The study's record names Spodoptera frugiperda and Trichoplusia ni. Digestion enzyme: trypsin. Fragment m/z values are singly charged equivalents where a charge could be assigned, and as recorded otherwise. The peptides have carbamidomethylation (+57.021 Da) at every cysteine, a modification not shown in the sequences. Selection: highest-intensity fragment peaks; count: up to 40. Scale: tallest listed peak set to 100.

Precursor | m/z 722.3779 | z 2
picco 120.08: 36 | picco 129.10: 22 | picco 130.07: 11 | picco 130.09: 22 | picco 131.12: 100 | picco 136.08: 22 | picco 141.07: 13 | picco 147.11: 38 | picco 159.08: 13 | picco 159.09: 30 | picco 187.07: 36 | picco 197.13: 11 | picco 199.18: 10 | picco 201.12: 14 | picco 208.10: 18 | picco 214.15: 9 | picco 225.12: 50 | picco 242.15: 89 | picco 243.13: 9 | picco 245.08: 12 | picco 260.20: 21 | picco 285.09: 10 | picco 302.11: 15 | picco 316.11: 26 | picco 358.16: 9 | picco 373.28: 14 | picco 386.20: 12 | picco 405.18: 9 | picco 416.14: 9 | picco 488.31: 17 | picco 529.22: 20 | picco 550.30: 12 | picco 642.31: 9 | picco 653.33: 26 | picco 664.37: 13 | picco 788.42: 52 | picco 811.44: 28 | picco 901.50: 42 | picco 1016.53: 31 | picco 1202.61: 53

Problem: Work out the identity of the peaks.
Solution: 129.10 = y1-H2O; 130.09 = y1-NH3; 147.11 = y1; 159.09 = Imm-W; 214.15 = a2; 225.12 = b2-NH3; 242.15 = b2; 245.08 = internal ED; 260.20 = y2; 302.11 = internal WD; 358.16 = internal EDL; 373.28 = y3; 386.20 = y7-NH3^2+; 416.14 = internal GNED; 488.31 = y4; 788.42 = y7; 901.50 = y8; 1016.53 = y9; 1202.61 = y10

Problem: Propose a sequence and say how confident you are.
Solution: LQWDLGNEDLLK, probability 99%

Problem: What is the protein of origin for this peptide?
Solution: carnitine O-palmitoyltransferase (LOC118261919, A0A9R0CTI1, Spodoptera frugiperda), residues 515 to 526 (other genes whose proteins hold it: 1).

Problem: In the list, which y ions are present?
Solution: y1, y2, y3, y4, y7, y8, y9 and y10.